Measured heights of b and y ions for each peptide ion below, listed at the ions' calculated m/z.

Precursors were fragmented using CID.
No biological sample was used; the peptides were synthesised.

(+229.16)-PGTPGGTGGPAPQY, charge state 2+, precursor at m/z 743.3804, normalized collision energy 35
310.140,1 y2
407.193,56 y3
485.292,14 b3
575.282,7 y5
632.304,6 y6
639.366,3 b5
689.325,13 y7
696.388,5 b6
790.373,2 y8
797.435,8 b7
847.394,2 y9
854.457,6 b8
911.478,10 b9
1001.469,15 y11
1079.568,100 b11

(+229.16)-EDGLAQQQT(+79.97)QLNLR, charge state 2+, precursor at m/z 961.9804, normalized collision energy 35
288.203,7 y2
359.213,20 b1
402.246,19 y3
474.240,93 b2
515.330,33 y4
531.261,7 b3
540.763,7 y8(2+)
604.793,5 y9(2+)
640.311,9 y10(2+)
643.389,78 y5
644.345,44 b4
696.853,3 y11(2+)
715.382,51 b5
725.364,2 y12(2+)
782.878,3 y13(2+)
824.403,9 y6
843.441,31 b6
952.461,100 y7
971.500,18 b7
1080.520,1 y8
1099.558,15 b8
1279.615,18 y10
1280.572,6 b9
1392.699,1 y11
1408.631,3 b10
1449.721,70 y12
1521.715,10 b11
1564.748,12 y13
1635.758,2 b12
1748.842,10 b13

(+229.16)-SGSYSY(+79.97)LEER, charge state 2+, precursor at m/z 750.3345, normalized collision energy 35
304.162,48 y2
317.202,13 b1
374.224,9 b2
433.204,11 y3
461.256,13 b3
520.210,2 y7(2+)
546.288,8 y4
563.726,3 y8(2+)
592.237,2 y9(2+)
624.319,24 b4
711.351,27 b5
789.318,5 y5
876.350,17 y6
954.381,16 b6
1039.413,27 y7
1067.465,28 b7
1126.445,19 y8
1183.467,27 y9
1196.507,100 b8
1325.550,45 b9

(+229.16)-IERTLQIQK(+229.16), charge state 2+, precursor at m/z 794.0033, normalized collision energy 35
343.254,11 b1
376.276,57 y1
472.297,24 b2
485.798,12 b6(2+)
504.334,43 y2
542.340,6 b7(2+)
558.359,100 y7(2+)
606.369,13 b8(2+)
617.418,40 y3
622.880,9 y8(2+)
628.398,17 b3
729.446,60 b4
745.477,28 y4
842.530,13 b5
858.561,28 y5
959.609,44 y6
970.588,30 b6
1083.672,31 b7
1115.710,20 y7
1211.731,45 b8
1244.752,9 y8

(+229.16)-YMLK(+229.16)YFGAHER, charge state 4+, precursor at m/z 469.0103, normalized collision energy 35
175.119,3 y1
221.114,8 y3(2+)
256.632,3 y4(2+)
285.143,7 y5(2+)
304.162,6 y2
358.677,10 y6(2+)
393.234,2 b1
412.894,1 y8(3+)
440.209,7 y7(2+)
441.220,18 y3
450.589,2 y9(3+)
497.812,86 b4(2+)
512.258,8 y4
524.274,14 b2
566.974,6 b10(3+)
569.279,54 y5
579.343,100 b5(2+)
618.838,9 y8(2+)
637.358,1 b3
652.878,14 b6(2+)
675.380,1 y9(2+)
681.388,26 b7(2+)
716.347,25 y6
879.411,3 y7

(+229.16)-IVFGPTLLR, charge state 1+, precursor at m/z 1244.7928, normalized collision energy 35
442.323,25 b2
589.391,33 b3
599.388,5 y5
646.413,32 b4
656.409,8 y6
743.465,5 b5
803.477,9 y7
844.513,26 b6
902.546,5 y8
957.597,74 b7
1070.681,100 b8

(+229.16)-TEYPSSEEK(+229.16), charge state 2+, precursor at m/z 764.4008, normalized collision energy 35
331.218,11 b1
376.276,18 y1
453.243,1 y6(2+)
460.260,62 b2
505.318,22 y2
534.774,1 y7(2+)
623.324,53 b3
634.361,6 y3
720.377,5 b4
721.393,14 y4
807.409,5 b5
808.425,12 y5
894.441,3 b6
905.478,100 y6
1023.483,14 b7
1068.541,37 y7
1152.526,13 b8
1197.584,11 y8

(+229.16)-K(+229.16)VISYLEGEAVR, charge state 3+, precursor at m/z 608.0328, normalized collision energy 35
175.119,5 y1
294.218,20 b1(2+)
330.669,3 y6(2+)
343.752,47 b2(2+)
345.224,24 y3
387.211,4 y7(2+)
400.294,48 b3(2+)
443.810,29 b4(2+)
474.267,2 y4
512.259,1 y9(2+)
525.342,35 b5(2+)
531.289,41 y5
568.801,2 y10(2+)
581.884,46 b6(2+)
587.428,6 b1
646.405,72 b7(2+)
660.331,23 y6
674.916,17 b8(2+)
686.497,4 b2
739.437,100 b9(2+)
773.415,14 y7
774.956,90 b10(2+)
799.581,4 b3
824.490,16 b11(2+)
886.613,2 b4
936.479,12 y8
1023.511,39 y9
1049.676,2 b5
1136.595,10 y10
1162.760,2 b6
1235.663,7 y11

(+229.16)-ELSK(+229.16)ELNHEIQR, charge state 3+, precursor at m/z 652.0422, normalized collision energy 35
273.156,1 y4(2+)
303.178,6 y2
359.213,21 b1
398.707,1 y6(2+)
416.262,49 y3
458.797,12 b4(2+)
472.297,12 b2
519.770,3 y8(2+)
523.318,69 b5(2+)
545.304,25 y4
559.329,7 b3
579.860,33 b6(2+)
636.882,72 b7(2+)
682.363,24 y5
705.411,36 b8(2+)
741.915,4 y10(2+)
796.406,24 y6
798.457,62 y11(2+)
826.475,51 b10(2+)
890.504,100 b11(2+)
909.490,24 y7
916.587,1 b4
1038.533,7 y8
1045.629,4 b5
1272.756,3 b7

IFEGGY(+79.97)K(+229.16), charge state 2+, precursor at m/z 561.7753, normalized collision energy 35
261.160,59 b2
367.178,11 y4(2+)
376.276,65 y1
390.202,30 b3
431.699,51 y5(2+)
447.224,9 b4
504.245,14 b5
505.233,80 y6(2+)
619.305,23 y2
676.327,37 y3
733.348,100 y4
747.275,5 b6
862.391,18 y5